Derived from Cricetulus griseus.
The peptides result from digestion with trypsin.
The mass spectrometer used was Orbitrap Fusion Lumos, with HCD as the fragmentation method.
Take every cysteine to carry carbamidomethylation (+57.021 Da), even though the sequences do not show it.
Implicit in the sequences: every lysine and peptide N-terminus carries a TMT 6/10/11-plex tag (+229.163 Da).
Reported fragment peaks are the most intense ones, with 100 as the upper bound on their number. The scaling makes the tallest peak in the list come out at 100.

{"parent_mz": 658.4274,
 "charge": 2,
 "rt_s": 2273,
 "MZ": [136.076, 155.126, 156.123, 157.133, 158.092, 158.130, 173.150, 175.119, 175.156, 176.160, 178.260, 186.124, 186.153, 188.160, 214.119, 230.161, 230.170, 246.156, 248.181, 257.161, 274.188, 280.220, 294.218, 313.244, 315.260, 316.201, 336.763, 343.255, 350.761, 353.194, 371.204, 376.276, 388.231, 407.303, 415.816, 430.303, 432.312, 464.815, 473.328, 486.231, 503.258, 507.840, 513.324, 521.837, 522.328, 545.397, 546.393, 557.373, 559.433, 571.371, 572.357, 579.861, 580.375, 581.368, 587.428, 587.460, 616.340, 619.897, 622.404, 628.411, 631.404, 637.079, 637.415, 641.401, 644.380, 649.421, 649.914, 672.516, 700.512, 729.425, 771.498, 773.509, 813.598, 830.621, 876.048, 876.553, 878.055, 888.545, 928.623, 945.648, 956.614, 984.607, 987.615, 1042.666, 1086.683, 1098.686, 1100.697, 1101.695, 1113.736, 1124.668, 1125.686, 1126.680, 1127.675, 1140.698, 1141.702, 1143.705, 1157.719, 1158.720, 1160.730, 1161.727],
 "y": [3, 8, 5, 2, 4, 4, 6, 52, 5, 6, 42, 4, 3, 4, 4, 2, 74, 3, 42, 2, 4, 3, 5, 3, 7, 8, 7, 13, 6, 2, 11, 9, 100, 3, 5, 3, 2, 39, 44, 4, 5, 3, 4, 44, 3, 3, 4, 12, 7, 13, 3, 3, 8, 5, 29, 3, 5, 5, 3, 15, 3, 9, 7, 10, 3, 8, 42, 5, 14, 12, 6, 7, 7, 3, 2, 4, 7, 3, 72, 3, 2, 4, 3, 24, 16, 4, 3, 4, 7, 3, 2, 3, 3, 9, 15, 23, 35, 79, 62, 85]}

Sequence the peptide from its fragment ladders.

Precursor m/z 658.4274, charge 2+, neutral mass 1314.840 Da.

Series: y; read from: C-terminus; start: water plus a proton (19.018):
y1 175.119: +156.101 = R
y2 274.188: +99.069 = V
y3 388.231: +114.043 = N
y4 503.258: +115.027 = D
y5 616.340: +113.082 = L/I
y6 729.425: +113.085 = L/I
End of the y ladder to MH+: 586.42 = K(+229.16) with the terminal +229.16

From the N-terminus, the b series, with one proton (1.007) as its origin:
b1 587.428: +586.421 = K(+229.16) with the terminal +229.16
b2 700.512: +113.084 = L/I
b3 813.598: +113.086 = L/I
b4 928.623: +115.025 = D
b5 1042.666: +114.043 = N
Remaining mass between the last b ion and MH+ - H2O: 255.17 = tentatively R + V, order unknown

KIIDNVR, calculated mass 1314.839 Da, is the peptide that was matched. The ladders do not distinguish L from I.

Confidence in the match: secure
Marked peaks: 158.09: y1-NH3, 175.12: y1, 230.17: intact tag, 257.16: y2-NH3, 274.19: y2, 371.20: y3-NH3, 388.23: y3, 464.82: b4 2+, 486.23: y4-NH3, 503.26: y4, 513.32: b5-NH3 2+, 521.84: b5 2+, 559.43: a1, 571.37: b6 2+, 587.43: b1, 616.34: y5, 649.42: precursor-H2O 2+, 649.91: precursor-NH3 2+, 672.52: a2, 700.51: b2, 729.43: y6, 813.60: b3, 928.62: b4, 1042.67: b5